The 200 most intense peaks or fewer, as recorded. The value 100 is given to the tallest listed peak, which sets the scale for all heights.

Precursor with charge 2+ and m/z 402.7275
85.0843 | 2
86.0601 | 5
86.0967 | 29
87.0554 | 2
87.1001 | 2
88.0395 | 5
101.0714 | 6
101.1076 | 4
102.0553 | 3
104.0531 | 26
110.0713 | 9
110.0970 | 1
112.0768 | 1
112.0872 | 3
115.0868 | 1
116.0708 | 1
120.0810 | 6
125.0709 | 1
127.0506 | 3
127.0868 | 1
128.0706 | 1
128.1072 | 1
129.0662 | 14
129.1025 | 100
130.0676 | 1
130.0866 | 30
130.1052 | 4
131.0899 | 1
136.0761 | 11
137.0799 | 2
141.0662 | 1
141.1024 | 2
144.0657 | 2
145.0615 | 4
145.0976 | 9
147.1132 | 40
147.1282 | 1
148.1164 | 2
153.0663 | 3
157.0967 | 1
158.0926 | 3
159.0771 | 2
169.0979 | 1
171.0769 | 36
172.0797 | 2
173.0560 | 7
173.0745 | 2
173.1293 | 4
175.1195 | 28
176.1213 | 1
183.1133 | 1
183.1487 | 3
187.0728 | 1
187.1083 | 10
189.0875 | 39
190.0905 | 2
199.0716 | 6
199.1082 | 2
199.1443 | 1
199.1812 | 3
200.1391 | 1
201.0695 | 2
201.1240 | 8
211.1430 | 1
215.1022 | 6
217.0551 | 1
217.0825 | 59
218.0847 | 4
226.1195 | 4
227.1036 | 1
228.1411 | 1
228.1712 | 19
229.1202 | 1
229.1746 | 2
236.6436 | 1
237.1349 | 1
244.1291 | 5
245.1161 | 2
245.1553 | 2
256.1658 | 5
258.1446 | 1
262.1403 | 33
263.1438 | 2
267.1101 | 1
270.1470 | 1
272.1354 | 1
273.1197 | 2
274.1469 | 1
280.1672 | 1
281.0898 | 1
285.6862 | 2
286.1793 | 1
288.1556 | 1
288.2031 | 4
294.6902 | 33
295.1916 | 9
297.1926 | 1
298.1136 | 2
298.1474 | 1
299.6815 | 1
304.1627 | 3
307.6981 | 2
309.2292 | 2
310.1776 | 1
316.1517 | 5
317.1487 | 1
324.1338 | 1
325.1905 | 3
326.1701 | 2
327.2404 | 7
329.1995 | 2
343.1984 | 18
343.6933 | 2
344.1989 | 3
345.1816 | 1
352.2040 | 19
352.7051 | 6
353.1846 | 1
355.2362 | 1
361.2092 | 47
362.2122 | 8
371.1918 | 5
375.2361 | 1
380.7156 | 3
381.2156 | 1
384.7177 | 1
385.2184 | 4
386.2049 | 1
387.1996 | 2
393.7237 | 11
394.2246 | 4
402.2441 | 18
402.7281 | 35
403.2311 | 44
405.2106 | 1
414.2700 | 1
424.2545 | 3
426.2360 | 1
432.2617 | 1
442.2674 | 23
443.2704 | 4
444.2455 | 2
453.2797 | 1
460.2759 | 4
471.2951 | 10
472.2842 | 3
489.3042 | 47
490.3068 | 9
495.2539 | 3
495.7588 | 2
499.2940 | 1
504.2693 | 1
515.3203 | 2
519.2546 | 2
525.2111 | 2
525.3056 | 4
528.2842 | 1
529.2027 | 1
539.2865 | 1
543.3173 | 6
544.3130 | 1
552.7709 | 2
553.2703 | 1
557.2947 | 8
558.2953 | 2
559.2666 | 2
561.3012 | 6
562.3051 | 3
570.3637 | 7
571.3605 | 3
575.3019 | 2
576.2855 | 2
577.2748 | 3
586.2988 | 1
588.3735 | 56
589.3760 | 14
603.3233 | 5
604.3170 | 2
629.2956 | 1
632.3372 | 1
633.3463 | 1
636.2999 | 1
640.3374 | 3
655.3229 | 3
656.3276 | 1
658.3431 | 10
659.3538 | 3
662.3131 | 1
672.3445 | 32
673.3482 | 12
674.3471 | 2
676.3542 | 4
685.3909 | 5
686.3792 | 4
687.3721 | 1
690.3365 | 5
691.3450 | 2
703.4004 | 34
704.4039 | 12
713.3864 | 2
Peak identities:
- y1, 147.1132
- y2, 262.1403
- y3, 361.2092
- y4, 489.3042
- y4^2, 245.1553
- y5, 588.3735
- y5^2, 294.6902
- y6, 703.4004
- y6^2, 352.2040
- b2, 217.0825
- b3, 316.1517
- b4, 444.2455
- b5, 543.3173
- b6, 658.3431
- y1-H2O, 129.1025
- y1-NH3, 130.0866
- y2-H2O, 244.1291
- y2-NH3, 245.1161
- y3-H2O, 343.1984
- y4-H2O, 471.2951
- y4-NH3^2, 236.6436
- y5-H2O, 570.3637
- y5-H2O^2, 285.6862
- y5-NH3^2, 286.1793
- y6-H2O, 685.3909
- y6-NH3, 686.3792
- y6-NH3^2, 343.6933
- b2-H2O, 199.0716
- b4-H2O, 426.2360
- b5-H2O, 525.3056
- b6-H2O, 640.3374
- a2, 189.0875
- a3, 288.1556
- a5, 515.3203
- prec-H2O^2, 393.7237
- prec^2, 402.7281
- DV-CO internal, 187.1083
- DV internal, 215.1022
- VK internal, 228.1712
- VKV internal, 327.2404
- DVKV internal, 442.2674
- D immonium, 88.0395
- K immonium, 101.1076
- y1-H2O M+1, 130.1052
- y1-NH3 M+1, 131.0899
- y1 M+1, 148.1164
- a2 M+1, 190.0905
- b2 M+1, 218.0847
- VK internal M+1, 229.1746
- y2 M+1, 263.1438
- y5^2 M+1, 295.1916
- y3-H2O M+1, 344.1989
- y6^2 M+1, 352.7051
- y3 M+1, 362.2122
- prec-H2O^2 M+1, 394.2246
- DVKV internal M+1, 443.2704
- y4 M+1, 490.3068
- y5 M+1, 589.3760
- y6 M+1, 704.4039
Match: TDVKVDK
Confidence in the match: 99%
Alternatives: -
Backbone bonds with an ion: 6 of 6
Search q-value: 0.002
Order not shown by the fragments: none

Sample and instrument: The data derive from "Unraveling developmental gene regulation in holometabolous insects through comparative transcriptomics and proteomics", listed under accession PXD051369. The sample was sourced from Bombyx mori. Recorded for this sample: material: whole animal; time: pupa, day 3 post-pupation; stage: pupa. Proteolytic enzyme: trypsin. Instrument and fragmentation method: Orbitrap Exploris 480, HCD.